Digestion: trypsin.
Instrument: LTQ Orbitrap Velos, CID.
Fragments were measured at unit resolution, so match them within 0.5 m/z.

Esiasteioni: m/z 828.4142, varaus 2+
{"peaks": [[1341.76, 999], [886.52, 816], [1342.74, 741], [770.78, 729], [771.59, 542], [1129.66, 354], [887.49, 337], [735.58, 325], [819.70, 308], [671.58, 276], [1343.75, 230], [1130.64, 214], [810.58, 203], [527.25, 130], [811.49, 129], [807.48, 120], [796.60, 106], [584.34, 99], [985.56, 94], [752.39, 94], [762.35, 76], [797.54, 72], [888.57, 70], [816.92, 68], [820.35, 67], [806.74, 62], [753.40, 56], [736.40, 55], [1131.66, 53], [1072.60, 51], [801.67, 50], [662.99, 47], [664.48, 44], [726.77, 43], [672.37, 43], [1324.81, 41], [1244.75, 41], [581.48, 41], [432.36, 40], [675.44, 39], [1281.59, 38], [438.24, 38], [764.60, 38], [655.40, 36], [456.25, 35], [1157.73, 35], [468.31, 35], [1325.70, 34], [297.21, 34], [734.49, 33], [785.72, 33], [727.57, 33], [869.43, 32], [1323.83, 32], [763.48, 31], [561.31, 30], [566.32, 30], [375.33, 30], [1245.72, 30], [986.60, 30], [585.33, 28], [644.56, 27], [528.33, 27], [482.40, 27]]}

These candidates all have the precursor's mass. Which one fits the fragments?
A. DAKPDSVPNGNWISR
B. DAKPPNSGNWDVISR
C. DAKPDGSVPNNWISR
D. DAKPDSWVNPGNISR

Result: C, DAKPDGSVPNNWISR. Matched b and y fragment ions: 12 for A, 7 for B, 15 for C and 10 for D.

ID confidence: near certain, 99%
Identified fragments:
297.21  b3-H2O
375.33  y3
527.25  b5
528.33  b5 M+1
561.31  y4
566.32  b6-H2O
584.34  b6
585.33  b6 M+1
671.58  y12++
675.44  y5
735.58  y13++
752.39  b8-H2O
770.78  y14++
819.70  prec-H2O++
869.43  y7-NH3
886.52  y7
887.49  y7 M+1
985.56  y8
986.60  y8 M+1
1072.60  y9
1129.66  y10
1130.64  y10 M+1
1244.75  y11
1245.72  y11 M+1
1281.59  b12
1341.76  y12
1342.74  y12 M+1